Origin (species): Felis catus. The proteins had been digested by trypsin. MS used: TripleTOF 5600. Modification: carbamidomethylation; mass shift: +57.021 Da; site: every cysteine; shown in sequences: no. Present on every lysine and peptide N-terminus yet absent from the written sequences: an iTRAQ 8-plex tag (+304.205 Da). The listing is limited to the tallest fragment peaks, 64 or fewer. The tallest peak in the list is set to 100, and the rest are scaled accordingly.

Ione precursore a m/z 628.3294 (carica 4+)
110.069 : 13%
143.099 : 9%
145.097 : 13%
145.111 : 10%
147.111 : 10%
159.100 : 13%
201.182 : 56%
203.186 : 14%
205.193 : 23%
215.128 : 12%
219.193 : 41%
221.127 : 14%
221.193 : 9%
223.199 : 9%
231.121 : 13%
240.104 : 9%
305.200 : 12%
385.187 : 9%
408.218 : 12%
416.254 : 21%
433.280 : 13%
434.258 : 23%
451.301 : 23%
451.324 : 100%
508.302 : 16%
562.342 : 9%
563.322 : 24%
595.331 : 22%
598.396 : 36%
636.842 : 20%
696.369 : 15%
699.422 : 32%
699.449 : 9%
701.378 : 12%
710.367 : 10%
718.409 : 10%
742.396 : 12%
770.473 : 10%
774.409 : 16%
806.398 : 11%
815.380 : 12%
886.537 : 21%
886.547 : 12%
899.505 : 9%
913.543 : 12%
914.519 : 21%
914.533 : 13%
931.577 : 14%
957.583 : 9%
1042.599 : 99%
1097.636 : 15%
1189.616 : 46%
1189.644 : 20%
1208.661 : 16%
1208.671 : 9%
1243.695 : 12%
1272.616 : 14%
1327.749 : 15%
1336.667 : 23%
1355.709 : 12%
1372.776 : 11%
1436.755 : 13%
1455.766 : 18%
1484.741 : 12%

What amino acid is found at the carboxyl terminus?
Lysine, K.

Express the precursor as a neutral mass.
2509.288 Da. Working: subtract the proton mass 1.00728 from the m/z, then multiply by 4.

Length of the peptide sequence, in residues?
Number of residues: 15.

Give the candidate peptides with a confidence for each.
EQRPVQM[Oxidation]M[Oxidation]FQEATFK, 0.99

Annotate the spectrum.
434.26: b1, 451.32: y1, 598.40: y2, 699.42: y3, 701.38: b3-17, 718.41: b3, 770.47: y4, 806.40: b10^2+, 886.55: a5, 899.51: y5, 914.53: b5, 1042.60: b6, 1189.64: b7, 1336.67: b8

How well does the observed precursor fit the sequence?
By calculation the m/z is 628.3302, which means an error of -1.3 ppm.

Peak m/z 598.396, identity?
It is y2 at m/z 598.396: the last 2 residues (FK), charge 1+.

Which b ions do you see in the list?
b1, b3, b5, b6, b7, b8 and b10.